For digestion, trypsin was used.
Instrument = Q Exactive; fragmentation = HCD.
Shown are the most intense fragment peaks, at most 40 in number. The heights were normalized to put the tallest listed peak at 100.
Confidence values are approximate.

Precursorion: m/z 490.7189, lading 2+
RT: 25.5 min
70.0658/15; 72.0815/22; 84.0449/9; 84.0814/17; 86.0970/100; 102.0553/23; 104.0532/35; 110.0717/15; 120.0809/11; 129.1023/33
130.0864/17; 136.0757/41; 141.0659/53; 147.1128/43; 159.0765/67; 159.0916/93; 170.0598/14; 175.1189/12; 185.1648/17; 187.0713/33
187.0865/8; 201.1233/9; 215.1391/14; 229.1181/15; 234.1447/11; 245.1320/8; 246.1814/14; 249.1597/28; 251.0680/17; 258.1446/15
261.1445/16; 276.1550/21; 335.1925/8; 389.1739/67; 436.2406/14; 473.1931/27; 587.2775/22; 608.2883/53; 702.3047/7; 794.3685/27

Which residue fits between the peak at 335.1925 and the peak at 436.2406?
Observed 101.0481, residue mass 101.0477, matched to threonine (T).

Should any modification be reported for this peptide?
No.

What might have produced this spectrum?
GEWGDTTSK
Reliability: confident

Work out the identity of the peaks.
  84.0449 imm E-H2O
  84.0814 imm K-NH3
  102.0553 imm E
  129.1023 y1-H2O
  130.0864 y1-NH3
  147.1128 y1
  159.0765 a2
  159.0916 imm W
  187.0713 b2
  234.1447 y2
  335.1925 y3
  389.1739 y7-NH3^2
  436.2406 y4
  608.2883 y6
  794.3685 y7

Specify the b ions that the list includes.
b2.

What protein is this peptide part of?
Uncharacterized protein (PLOB_00012787, A0ABN8QYZ0), residues 560 to 568.

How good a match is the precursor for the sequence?
We calculate m/z 490.7196, so the error is -1.5 ppm.

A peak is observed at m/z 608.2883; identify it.
m/z: 608.2883 | Ion: y6 | Description: the last 6 residues (GDTTSK), charge 1+